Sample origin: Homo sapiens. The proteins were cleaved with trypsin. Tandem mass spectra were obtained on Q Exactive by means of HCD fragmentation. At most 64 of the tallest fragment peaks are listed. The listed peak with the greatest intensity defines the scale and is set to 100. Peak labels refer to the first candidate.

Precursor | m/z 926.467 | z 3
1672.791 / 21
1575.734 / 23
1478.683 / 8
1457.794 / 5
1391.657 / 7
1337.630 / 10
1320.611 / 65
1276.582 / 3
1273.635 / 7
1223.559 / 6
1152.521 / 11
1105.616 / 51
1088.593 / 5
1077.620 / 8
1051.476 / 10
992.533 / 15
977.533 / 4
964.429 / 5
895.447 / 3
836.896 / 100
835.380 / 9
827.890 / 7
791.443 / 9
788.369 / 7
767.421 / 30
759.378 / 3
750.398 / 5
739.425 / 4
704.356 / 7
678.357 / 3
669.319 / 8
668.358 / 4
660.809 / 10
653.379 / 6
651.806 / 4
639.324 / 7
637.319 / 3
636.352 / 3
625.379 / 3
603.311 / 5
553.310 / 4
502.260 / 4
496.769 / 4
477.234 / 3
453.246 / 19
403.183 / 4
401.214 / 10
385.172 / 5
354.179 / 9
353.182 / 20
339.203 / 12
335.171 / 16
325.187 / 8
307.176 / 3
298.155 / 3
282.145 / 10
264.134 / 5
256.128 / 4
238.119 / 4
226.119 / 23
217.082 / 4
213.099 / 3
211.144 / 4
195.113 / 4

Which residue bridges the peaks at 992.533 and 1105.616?
Between the peaks lies a gap of 113.083, matching leucine or isoleucine (L/I), for which the residue mass is 113.084.

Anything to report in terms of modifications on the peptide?
No, nothing to report.

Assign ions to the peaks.
| m/z | ion |
|---|---|
| 195.113 | int. PP |
| 211.144 | int. LP |
| 217.082 | int. SE |
| 226.119 | int. PQ |
| 238.119 | int. PSA-H2O |
| 256.128 | int. PSA |
| 264.134 | int. PPS-H2O |
| 282.145 | int. PPS |
| 298.155 | b2-NH3 |
| 325.187 | int. VPQ |
| 339.203 | int. PQL |
| 353.182 | int. PPSA |
| 354.179 | int. PQGA |
| 401.214 | y3 |
| 453.246 | int. PQGAV |
| 496.769 | b9++ |
| 502.260 | y4 |
| 553.310 | b10++ |
| 603.311 | y5 |
| 651.806 | y12-H2O++ |
| 660.809 | y12++ |
| 668.358 | b6 |
| 704.356 | y6 |
| 739.425 | a7 |
| 750.398 | b7-NH3 |
| 767.421 | b7 |
| 788.369 | y15++ |
| 827.890 | y16-H2O++ |
| 836.896 | y16++ |
| 992.533 | b9 |
| 1051.476 | y9 |
| 1077.620 | a10 |
| 1088.593 | b10-NH3 |
| 1105.616 | b10 |
| 1152.521 | y10 |
| 1223.559 | y11 |
| 1320.611 | y12 |
| 1391.657 | y13 |
| 1457.794 | b14 |
| 1478.683 | y14 |
| 1575.734 | y15 |
| 1672.791 | y16 |

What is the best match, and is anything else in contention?
KWPQGAVPQLPPSAPATSEMTTTPER [0.99]

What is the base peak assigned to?
The ion y16++ gives the peak at m/z 836.896; it corresponds to the last 16 residues (PPSAPATSEMTTTPER), charge 2+.